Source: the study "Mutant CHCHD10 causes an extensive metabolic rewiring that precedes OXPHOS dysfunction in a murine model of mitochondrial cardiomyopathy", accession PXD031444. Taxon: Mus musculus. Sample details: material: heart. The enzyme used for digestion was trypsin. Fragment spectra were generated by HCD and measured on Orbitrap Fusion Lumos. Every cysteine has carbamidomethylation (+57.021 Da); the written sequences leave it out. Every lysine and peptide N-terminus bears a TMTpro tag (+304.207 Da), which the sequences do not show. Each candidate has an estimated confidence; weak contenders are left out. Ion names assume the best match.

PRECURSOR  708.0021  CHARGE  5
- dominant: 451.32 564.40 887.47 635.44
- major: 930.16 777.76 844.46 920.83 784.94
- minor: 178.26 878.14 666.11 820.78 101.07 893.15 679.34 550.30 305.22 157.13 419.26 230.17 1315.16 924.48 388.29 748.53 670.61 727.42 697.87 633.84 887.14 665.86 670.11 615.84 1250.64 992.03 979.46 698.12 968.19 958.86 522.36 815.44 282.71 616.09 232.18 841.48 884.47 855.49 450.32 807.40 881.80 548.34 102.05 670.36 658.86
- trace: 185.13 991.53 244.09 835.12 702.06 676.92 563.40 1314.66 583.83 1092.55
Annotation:
- y1+, 451.32
- y2+, 564.40
- y2++, 282.71
- y3+, 635.44
- y4+, 748.53
- b1+, 419.26
- b2+, 550.30
- b3+, 679.34
- b4+, 807.40
- b7++, 727.42
- b8++, 784.94
- b9++, 841.48
- b14+++, 777.76
- b15+++, 820.78
- b16+++, 844.46
- b17+++, 887.47
- b18+++, 930.16
- b20+++, 991.53
- int(IA-CO), 157.13
- int(IA), 185.13
- int(KD), 548.34
- Imm-Q, 101.07
- Imm-E, 102.05
- tag ion, 305.22
Peptide candidates:
1. NMEQTIKDLQHRLDEAEQIALK 99%
Mods: only the fixed ones
Monoisotopic mass: 3534.9650 Da
Matched intensity: 66%